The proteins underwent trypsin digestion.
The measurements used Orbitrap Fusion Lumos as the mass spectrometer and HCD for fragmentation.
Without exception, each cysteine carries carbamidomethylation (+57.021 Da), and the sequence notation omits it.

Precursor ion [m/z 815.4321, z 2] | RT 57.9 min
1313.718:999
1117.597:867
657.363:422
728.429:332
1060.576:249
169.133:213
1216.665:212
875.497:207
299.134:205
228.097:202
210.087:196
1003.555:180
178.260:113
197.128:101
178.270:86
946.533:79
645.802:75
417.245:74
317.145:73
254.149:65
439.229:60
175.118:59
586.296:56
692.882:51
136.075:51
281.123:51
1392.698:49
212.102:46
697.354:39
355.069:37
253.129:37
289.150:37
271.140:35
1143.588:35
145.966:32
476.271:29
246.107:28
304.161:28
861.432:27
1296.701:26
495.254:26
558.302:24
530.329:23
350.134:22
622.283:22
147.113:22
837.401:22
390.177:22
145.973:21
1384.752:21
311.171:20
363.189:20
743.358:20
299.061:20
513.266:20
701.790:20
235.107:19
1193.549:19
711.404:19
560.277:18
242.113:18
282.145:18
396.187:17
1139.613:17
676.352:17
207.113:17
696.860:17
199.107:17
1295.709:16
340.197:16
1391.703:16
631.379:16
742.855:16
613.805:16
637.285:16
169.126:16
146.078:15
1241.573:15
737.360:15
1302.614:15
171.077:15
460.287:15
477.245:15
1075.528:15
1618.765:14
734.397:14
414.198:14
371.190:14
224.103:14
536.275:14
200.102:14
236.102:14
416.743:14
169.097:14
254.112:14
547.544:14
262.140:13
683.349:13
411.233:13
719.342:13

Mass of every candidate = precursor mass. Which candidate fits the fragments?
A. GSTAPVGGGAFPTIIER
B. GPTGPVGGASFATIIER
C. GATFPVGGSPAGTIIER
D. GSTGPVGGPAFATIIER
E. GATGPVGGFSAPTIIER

A, that is, GSTAPVGGGAFPTIIER.

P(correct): 99%
Explained peaks: 175.118: y1 | 304.161: y2 | 417.245: y3 | 530.329: y4 | 631.379: y5 | 728.429: y6 | 875.497: y7 | 946.533: y8 | 1003.555: y9 | 1060.576: y10 | 1117.597: y11 | 1216.665: y12 | 1313.718: y13 | 657.363: y13++ | 1384.752: y14 | 692.882: y14++ | 246.107: b3 | 317.145: b4 | 414.198: b5 | 513.266: b6 | 711.404: y6-NH3 | 1295.709: y13-H2O | 1296.701: y13-NH3 | 734.397: y15-H2O++ | 228.097: b3-H2O | 299.134: b4-H2O | 396.187: b5-H2O | 495.254: b6-H2O | 737.360: b10-H2O | 289.150: a4 | 169.097: int(AP) | 169.133: int(PV-CO) | 197.128: int(PV) | 199.107: int(PT) | 254.149: int(PVG) | 271.140: int(VGGG) | 311.171: int(PVGG) | 439.229: int(PVGGGA)